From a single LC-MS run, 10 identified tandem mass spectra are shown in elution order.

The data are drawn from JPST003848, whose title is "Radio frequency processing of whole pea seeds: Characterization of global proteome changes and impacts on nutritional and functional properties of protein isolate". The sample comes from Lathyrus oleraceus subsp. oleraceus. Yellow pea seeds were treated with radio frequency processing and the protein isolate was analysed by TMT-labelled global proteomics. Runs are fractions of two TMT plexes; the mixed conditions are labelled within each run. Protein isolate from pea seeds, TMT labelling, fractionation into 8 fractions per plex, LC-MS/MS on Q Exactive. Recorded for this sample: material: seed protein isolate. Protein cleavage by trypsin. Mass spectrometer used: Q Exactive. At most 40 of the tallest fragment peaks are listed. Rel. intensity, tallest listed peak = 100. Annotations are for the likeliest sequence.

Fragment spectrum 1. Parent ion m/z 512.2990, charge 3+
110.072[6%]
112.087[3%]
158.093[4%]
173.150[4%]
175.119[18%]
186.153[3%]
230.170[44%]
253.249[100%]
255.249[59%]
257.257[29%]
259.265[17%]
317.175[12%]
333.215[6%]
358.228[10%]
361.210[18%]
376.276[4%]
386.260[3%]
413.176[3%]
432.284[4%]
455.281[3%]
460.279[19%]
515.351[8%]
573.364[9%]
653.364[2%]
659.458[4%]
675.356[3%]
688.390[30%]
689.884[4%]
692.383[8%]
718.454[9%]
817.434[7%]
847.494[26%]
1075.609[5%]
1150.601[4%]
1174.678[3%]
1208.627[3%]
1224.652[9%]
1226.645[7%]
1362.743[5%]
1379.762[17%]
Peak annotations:
175.12,y_1+ +R
718.45,y_3+ +WK[TMT6plex]
847.49,y_4+ +E
1075.61,y_6+ +LD
1174.68,y_7+ +V
361.21,b_1+ +[TMT6plex]-M
460.28,b_2+ +V
573.36,b_3+ +L
688.39,b_4+ +D
817.43,b_5+ +E
158.09,y_1-NH3+
515.35,y_2-NH3+
333.22,a_1+
432.28,a_2+
112.09,imm R-NH3
230.17,intact tag
Possible peptides: {"[TMT6plex]-MVLDEWK[TMT6plex]R": "firm"}
Mods: a TMT 6/10/11-plex tag on the N-terminus and a TMT 6/10/11-plex tag on K7
Monoisotopic mass: 1533.8743 Da
Matched intensity: 40%
Species: Pisum sativum
Observed mass: 1533.875 Da
Residues the ladder does not order: W6-K7

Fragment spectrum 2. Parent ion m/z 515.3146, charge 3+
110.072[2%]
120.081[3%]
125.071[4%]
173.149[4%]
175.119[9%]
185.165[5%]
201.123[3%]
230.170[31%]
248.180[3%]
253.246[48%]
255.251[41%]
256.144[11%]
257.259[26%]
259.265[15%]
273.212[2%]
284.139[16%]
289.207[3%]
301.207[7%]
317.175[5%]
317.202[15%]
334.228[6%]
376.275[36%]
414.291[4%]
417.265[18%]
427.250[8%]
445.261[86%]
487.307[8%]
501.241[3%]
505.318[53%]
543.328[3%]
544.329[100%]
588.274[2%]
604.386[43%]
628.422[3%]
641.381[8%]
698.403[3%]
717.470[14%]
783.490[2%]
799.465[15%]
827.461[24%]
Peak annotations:
376.28,y_1+ +K[TMT6plex]
505.32,y_2+ +E
604.39,y_3+ +V
717.47,y_4+ +L
317.20,b_1+ +[TMT6plex]-S
445.26,b_2+ +Q
544.33,b_3+ +V
641.38,b_4+ +P
827.46,b_5+ +W
487.31,y_2-H2O+
427.25,b_2-H2O+
289.21,a_1+
417.27,a_2+
799.47,a_5+
256.14,PW-CO internal
284.14,PW internal
230.17,intact tag
Possible peptides: {"[TMT6plex]-SQVPWLVEK[TMT6plex]": "firm"}
Mods: a TMT 6/10/11-plex tag on the N-terminus and a TMT 6/10/11-plex tag on K9
Monoisotopic mass: 1542.9176 Da
Matched intensity: 71%
Observed mass: 1542.922 Da
Residues the ladder does not order: none

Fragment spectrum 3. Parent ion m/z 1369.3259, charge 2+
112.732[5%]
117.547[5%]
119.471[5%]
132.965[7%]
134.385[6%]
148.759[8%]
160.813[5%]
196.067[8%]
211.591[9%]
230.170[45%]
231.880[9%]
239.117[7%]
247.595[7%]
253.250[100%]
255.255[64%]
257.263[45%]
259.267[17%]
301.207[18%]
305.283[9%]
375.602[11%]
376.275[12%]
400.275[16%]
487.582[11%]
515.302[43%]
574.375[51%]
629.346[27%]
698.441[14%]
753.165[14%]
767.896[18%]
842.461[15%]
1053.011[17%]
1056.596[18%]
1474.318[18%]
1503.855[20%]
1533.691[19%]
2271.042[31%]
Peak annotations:
376.28,y_1+ +K[TMT6plex]
574.38,y_3+ +PT
301.21,b_1+ +[TMT6plex]-A
400.28,b_2+ +V
515.30,b_3+ +D
629.35,b_4+ +N
842.46,b_6+ +VN
1056.60,b_8+ +TI
230.17,intact tag
Possible peptides: {"[TMT6plex]-AVDNVNTIIAPALIGK[TMT6plex]DPTK[TMT6plex]": "good"}
Mods: a TMT 6/10/11-plex tag on the N-terminus, a TMT 6/10/11-plex tag on K16 and a TMT 6/10/11-plex tag on K20
Monoisotopic mass: 2736.6358 Da
Matched intensity: 34%
Species: Pisum sativum
Observed mass: 2736.637 Da
Residues the ladder does not order: V5-N6, T7-I8, I9-D17, P18-T19

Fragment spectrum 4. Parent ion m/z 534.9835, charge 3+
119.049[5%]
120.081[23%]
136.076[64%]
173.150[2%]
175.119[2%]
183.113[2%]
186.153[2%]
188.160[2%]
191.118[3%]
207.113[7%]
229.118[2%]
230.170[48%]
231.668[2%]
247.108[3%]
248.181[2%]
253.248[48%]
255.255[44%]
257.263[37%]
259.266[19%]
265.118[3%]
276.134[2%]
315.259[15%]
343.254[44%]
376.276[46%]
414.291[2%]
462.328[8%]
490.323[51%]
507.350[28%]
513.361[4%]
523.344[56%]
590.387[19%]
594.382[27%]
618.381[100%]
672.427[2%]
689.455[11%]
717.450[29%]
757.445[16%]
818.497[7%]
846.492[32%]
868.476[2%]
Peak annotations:
376.28,y_1+ +K[TMT6plex]
523.34,y_2+ +F
594.38,y_3+ +A
757.45,y_4+ +Y
343.25,b_1+ +[TMT6plex]-L
490.32,b_2+ +F
618.38,b_3+ +Q
717.45,b_4+ +V
846.49,b_5+ +E
868.48,y_5-H2O+
315.26,a_1+
462.33,a_2+
590.39,a_3+
689.46,a_4+
818.50,a_5+
229.12,VE internal
276.13,FQ internal
120.08,imm F
136.08,imm Y
230.17,intact tag
Possible peptides: {"[TMT6plex]-LFQVEYAFK[TMT6plex]": "firm"}
Mods: a TMT 6/10/11-plex tag on the N-terminus and a TMT 6/10/11-plex tag on K9
Monoisotopic mass: 1601.9223 Da
Matched intensity: 73%
Observed mass: 1601.929 Da
Residues the ladder does not order: none

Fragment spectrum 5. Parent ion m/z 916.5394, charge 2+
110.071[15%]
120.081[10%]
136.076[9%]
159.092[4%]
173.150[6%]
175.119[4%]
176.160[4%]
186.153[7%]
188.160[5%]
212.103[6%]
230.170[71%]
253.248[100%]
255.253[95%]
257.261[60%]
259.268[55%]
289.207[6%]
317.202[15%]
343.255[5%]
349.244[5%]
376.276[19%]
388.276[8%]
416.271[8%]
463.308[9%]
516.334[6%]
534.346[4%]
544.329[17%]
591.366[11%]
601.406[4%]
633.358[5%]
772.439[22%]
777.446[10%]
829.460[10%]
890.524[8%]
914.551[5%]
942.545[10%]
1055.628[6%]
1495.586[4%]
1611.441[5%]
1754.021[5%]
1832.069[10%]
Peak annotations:
376.28,y_1+ +K[TMT6plex]
463.31,y_2+ +S
534.35,y_3+ +A
591.37,y_4+ +G
777.45,y_5+ +W
890.52,y_6+ +L
317.20,b_1+ +[TMT6plex]-S
416.27,b_2+ +V
544.33,b_3+ +Q
772.44,b_5+ +LD
829.46,b_6+ +G
942.55,b_7+ +L
1055.63,b_8+ +L
289.21,a_1+
388.28,a_2+
516.33,a_3+
914.55,a_7+
1832.07,p+
159.09,imm W
230.17,intact tag
Possible peptides: {"[TMT6plex]-SVQLDGLLWGASK[TMT6plex]": "firm"}
Mods: a TMT 6/10/11-plex tag on the N-terminus and a TMT 6/10/11-plex tag on K13
Monoisotopic mass: 1831.0609 Da
Matched intensity: 39%
Observed mass: 1831.064 Da
Residues the ladder does not order: L4-D5

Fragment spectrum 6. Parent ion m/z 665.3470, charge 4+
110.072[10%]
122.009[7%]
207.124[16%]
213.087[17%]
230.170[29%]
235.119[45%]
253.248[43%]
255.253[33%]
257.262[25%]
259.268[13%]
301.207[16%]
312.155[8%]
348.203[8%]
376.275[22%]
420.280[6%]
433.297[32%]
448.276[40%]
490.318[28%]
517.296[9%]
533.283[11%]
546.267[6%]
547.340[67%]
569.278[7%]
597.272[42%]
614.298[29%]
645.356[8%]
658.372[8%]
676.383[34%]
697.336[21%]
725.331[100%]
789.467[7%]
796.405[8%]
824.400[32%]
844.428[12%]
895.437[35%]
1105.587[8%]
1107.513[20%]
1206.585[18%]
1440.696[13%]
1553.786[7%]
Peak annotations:
376.28,y_1+ +K[+229.1629]
433.30,y_2+ +G
490.32,y_3+ +G
547.34,y_4+ +G
676.38,y_5+ +E
789.47,y_6+ +L
1105.59,y_9+ +ANM
645.36,y_17+++
301.21,b_1+ +[+229.1629]-A
448.28,b_2+ +F
597.27,b_3+ +C[+45.9877]
725.33,b_4+ +Q
824.40,b_5+ +V
895.44,b_6+ +A
1107.51,b_8+ +PD
1206.59,b_9+ +V
1440.70,b_11+ +PH
1553.79,b_12+ +L
658.37,y_5-H2O+
420.28,a_2+
569.28,a_3+
697.34,a_4+
796.41,a_5+
207.12,PH-CO internal
213.09,PD internal
235.12,PH internal
312.16,PDV internal
348.20,PHL internal
533.28,PHLAN internal
546.27,PDVPH internal
110.07,imm H
230.17,intact tag
Possible peptides: {"[+229.1629]-AFC[+45.9877]QVAPDVPHLANMLEGGGK[+229.1629]": "good"}
Species: Pisum sativum
Observed mass: 2657.359 Da

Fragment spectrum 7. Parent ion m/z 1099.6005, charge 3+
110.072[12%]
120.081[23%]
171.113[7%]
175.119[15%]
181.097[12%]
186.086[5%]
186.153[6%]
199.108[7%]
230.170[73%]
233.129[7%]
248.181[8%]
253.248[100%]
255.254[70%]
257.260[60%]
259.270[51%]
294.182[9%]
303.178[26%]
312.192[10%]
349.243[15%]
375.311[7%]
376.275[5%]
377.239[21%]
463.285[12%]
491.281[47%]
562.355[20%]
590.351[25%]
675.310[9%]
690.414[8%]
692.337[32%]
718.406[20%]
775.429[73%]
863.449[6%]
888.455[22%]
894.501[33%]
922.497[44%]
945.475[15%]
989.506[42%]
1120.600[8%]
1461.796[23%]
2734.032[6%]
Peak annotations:
175.12,y_1+ +R
303.18,y_3+ +GA
692.34,y_6+ +PYE
888.46,y_8+ +PV
989.51,y_9+ +T
1461.80,y_11+ +K[TMT6plex]D
377.24,b_1+ +[TMT6plex]-F
491.28,b_2+ +N
590.35,b_3+ +V
718.41,b_4+ +Q
775.43,b_5+ +G
922.50,b_6+ +F
1120.60,b_8+ +PT
675.31,y_6-NH3+
349.24,a_1+
463.29,a_2+
562.36,a_3+
690.41,a_4+
894.50,a_6+
171.11,PT-CO internal
181.10,PT-H2O internal
186.09,QG internal
199.11,PT internal
294.18,PVP internal
312.19,PTI internal
120.08,imm F
230.17,intact tag
Possible peptides: {"[TMT6plex]-FNVQGFPTILVFGADK[TMT6plex]DTPVPYEGAR": "firm"}
Mods: a TMT 6/10/11-plex tag on the N-terminus and a TMT 6/10/11-plex tag on K16
Monoisotopic mass: 3295.7647 Da
Matched intensity: 65%
Species: Pisum sativum
Observed mass: 3295.780 Da
Residues the ladder does not order: P7-T8, I9-D15, K16-D17, P19-V20, P21-E23, G24-A25

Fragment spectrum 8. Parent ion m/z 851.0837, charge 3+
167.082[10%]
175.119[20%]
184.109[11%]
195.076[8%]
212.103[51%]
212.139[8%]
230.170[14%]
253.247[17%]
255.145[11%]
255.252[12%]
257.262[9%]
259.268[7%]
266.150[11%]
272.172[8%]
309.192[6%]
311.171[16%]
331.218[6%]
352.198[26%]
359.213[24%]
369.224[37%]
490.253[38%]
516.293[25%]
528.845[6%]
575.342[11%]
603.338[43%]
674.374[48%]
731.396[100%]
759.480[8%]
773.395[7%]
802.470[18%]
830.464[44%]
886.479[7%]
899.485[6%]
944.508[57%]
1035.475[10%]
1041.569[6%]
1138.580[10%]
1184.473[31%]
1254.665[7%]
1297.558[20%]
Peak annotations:
175.12,y_1+ +R
272.17,y_2+ +P
369.22,y_3+ +P
516.29,y_4+ +F
773.40,y_6+ +QE
886.48,y_7+ +L
1035.48,y_8+ +C[+45.9877]
1184.47,y_9+ +C[+45.9877]
1297.56,y_10+ +I
359.21,b_1+ +[+229.1629]-E
490.25,b_2+ +M
603.34,b_3+ +L
674.37,b_4+ +A
731.40,b_5+ +G
830.46,b_6+ +V
944.51,b_7+ +N
1041.57,b_8+ +P
1254.67,b_10+ +NV
255.15,y_2-NH3+
352.20,y_3-NH3+
1138.58,b_9-NH3+
331.22,a_1+
575.34,a_3+
802.47,a_6+
184.11,NP-CO internal
212.10,NP internal
311.17,VNP internal
230.17,intact tag
Possible peptides: {"[+229.1629]-EMLAGVNPNVIC[+45.9877]C[+45.9877]LQEFPPR": "good"}
Observed mass: 2550.229 Da

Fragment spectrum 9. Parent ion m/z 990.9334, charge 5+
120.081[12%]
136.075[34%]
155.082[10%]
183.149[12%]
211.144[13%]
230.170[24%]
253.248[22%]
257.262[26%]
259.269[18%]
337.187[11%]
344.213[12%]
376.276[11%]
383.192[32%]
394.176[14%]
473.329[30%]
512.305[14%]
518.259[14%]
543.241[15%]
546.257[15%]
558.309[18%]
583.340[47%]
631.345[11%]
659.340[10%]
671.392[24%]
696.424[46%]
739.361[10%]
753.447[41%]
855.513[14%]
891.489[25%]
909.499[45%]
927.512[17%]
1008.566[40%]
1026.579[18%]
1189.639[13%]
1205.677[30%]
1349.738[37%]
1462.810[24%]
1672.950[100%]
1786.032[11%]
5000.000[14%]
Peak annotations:
376.28,y_1+ +K[+229.1629]
473.33,y_2+ +P
1205.68,y_6+
1349.74,y_8+ +GS
1462.81,y_9+ +L
1672.95,y_11+ +PI
1786.03,y_12+ +I
344.21,b_1+ +[+229.1629]-N
512.31,b_3+ +PA
583.34,b_4+ +A
696.42,b_5+ +L
753.45,b_6+ +G
927.51,b_8+ +SS
1026.58,b_9+ +V
1189.64,b_10+ +Y
909.50,b_8-H2O+
1008.57,b_9-H2O+
155.08,PG internal
183.15,IP-CO internal
211.14,IP internal
383.19,PGLD internal
543.24,PTQTD internal
546.26,PGLDY internal
659.34,PGLDYI internal
120.08,imm F
136.08,imm Y
230.17,intact tag
Possible peptides: {"[+229.1629]-NPAALGSSVYFTAPGLDYIPTQTDLTIEIPILGSPC[+45.9877]K[+229.1629]EPK[+229.1629]": "good"}
Species: Pisum sativum
Observed mass: 4949.631 Da

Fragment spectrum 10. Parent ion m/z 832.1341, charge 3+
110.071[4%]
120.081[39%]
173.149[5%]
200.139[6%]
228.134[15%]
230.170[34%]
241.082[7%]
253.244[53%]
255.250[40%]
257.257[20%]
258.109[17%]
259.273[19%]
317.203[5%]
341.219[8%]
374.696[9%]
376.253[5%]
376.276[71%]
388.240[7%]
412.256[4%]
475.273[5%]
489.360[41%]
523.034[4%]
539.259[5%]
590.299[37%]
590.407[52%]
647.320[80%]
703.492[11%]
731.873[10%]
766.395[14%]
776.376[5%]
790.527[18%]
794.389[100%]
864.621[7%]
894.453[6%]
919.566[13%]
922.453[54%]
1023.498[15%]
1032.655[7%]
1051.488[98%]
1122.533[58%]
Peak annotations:
376.28,y_1+ +K[TMT6plex]
489.36,y_2+ +L
590.41,y_3+ +T
703.49,y_4+ +L
790.53,y_5+ +S
919.57,y_6+ +E
1032.66,y_7+ +L
317.20,b_1+ +[TMT6plex]-S
388.24,b_2+ +A
475.27,b_3+ +S
590.30,b_4+ +D
647.32,b_5+ +G
794.39,b_6+ +F
922.45,b_7+ +Q
1051.49,b_8+ +E
1122.53,b_9+ +A
776.38,b_6-H2O+
766.40,a_6+
894.45,a_7+
1023.50,a_8+
200.14,IN-CO internal
228.13,IN internal
258.11,QE internal
341.22,INL internal
412.26,AINL internal
120.08,imm F
230.17,intact tag
Possible peptides: {"[TMT6plex]-SASDGFQEAINLLESLTLK[TMT6plex]": "firm"}
Mods: a TMT 6/10/11-plex tag on the N-terminus and a TMT 6/10/11-plex tag on K19
Monoisotopic mass: 2493.3732 Da
Matched intensity: 81%
Observed mass: 2493.380 Da
Residues the ladder does not order: I10-L12